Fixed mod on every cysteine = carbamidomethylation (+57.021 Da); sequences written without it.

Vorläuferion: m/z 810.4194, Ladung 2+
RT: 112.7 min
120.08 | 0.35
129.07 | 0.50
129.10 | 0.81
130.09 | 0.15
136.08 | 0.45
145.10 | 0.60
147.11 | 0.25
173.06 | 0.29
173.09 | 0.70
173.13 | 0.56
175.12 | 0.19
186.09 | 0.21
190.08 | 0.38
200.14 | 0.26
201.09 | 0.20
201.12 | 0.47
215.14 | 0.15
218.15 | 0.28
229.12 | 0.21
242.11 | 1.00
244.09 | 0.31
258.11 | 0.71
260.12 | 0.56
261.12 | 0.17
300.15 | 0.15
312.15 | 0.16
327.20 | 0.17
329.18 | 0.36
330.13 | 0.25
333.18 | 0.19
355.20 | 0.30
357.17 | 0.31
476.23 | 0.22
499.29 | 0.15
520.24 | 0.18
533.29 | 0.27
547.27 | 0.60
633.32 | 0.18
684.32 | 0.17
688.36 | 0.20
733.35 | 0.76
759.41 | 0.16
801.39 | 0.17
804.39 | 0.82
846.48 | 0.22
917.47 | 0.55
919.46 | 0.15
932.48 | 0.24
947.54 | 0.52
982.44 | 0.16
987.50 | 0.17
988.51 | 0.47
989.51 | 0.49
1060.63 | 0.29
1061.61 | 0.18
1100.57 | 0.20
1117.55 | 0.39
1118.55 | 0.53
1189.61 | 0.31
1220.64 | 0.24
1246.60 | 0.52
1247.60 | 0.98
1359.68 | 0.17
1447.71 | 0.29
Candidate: GAEVYLDLAKEVAANG (confidence 0.99)
Elemental formula: C71H114N18O25 | Theoretical neutral mass: 1618.8203 Da | Precursor error: +2.5 ppm | Cleavages seen: 10 of 15 | Protein match: AAA domain-containing protein (BATR1942_18565, A0ABN3ZGC7) | Taxon: Bacillus atrophaeus | Measured neutral mass: 1618.824 Da
Peak labels: 190.08: y2, 261.12: y3, 688.36: y7, 759.41: y8, 987.50: y10, 129.07: b2, 258.11: b3, 357.17: b4, 520.24: b5, 633.32: b6, 932.48: b9, 1189.61: b11, 173.06: y2-NH3, 244.09: y3-NH3, 329.18: a4, 300.15: int(AEV), 136.08: immonium Y

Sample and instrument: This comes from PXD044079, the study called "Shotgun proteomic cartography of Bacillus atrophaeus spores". The sample originates from Bacillus atrophaeus ATCC 9372. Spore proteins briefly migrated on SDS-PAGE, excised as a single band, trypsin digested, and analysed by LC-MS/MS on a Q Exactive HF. The sample: strain: ATCC 9372; material: spores; extract: SDS-PAGE single band, trypsin digest. Proteins were subjected to digestion with trypsin. Mass spectrometer: Q Exactive HF.